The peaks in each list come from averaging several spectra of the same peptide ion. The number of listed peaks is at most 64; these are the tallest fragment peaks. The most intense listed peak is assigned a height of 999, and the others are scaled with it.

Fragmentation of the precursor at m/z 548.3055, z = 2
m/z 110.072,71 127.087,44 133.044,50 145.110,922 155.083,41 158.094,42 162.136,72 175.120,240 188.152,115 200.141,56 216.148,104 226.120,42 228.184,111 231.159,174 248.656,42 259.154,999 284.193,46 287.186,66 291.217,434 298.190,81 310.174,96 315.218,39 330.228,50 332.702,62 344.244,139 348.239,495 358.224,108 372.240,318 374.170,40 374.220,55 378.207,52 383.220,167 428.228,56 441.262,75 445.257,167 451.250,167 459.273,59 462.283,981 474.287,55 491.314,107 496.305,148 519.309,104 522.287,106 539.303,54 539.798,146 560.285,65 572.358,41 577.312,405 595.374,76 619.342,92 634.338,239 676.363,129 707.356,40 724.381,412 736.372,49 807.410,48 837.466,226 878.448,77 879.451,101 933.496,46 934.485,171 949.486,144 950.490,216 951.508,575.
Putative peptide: (+144.10)-NLFDNGK(+144.10) (confident, 99%)
Formula: C43[13C]6H78N12[15N]2O14; Theoretical neutral mass: 1094.5964 Da; Share of listed intensity explained: 60%; Cleavages seen: 6 of 6
Fragment annotation:
  145.110 cleaved tag
  231.159 a1
  259.154 b1
  291.217 y1
  330.228 y2-H2O
  344.244 a2
  348.239 y2
  372.240 b2
  445.257 y3-NH3
  462.283 y3
  491.314 a3
  519.309 b3
  539.303 precursor-H2O++
  539.798 precursor-NH3++
  560.285 y4-NH3
  577.312 y4
  634.338 b4
  707.356 y5-NH3
  724.381 y5
  837.466 y6

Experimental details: The sample was sourced from Plasmodium falciparum. Fragmentation | HCD.